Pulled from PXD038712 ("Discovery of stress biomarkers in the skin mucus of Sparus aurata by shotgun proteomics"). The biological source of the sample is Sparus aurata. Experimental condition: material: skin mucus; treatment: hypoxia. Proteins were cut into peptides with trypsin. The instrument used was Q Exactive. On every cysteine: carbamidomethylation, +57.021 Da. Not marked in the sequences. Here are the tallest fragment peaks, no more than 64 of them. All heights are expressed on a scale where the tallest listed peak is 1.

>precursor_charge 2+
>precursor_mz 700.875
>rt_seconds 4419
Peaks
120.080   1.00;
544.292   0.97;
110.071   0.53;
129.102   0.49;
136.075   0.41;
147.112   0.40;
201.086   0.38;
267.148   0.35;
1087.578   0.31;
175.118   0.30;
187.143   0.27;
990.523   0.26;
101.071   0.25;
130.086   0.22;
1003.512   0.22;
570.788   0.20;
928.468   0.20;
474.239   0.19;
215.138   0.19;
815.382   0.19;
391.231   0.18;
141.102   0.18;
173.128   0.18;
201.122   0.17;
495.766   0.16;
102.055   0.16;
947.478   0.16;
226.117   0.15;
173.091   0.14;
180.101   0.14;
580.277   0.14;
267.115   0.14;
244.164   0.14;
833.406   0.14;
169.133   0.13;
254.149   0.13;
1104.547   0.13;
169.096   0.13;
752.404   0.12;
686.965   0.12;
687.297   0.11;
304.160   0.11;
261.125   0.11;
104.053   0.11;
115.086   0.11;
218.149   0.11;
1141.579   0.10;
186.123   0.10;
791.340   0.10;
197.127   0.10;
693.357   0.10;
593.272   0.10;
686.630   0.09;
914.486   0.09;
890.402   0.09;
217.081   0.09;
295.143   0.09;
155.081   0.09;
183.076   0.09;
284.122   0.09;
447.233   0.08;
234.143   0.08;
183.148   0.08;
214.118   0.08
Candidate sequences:
- EALPPTVIMSSQK | 99%
Molecular formula: C61H105N15O20S; Organism: Sparus aurata; Observed mass: 1399.735 Da
Identified fragments: [(147.11, "y1"), (580.28, "y5"), (693.36, "y6"), (990.52, "y9"), (495.77, "y9++"), (1087.58, "y10"), (544.29, "y10++"), (201.09, "b2"), (129.10, "y1-H2O"), (130.09, "y1-NH3"), (183.08, "b2-H2O"), (102.06, "a1"), (173.09, "a2"), (101.07, "immonium Q"), (104.05, "immonium M")]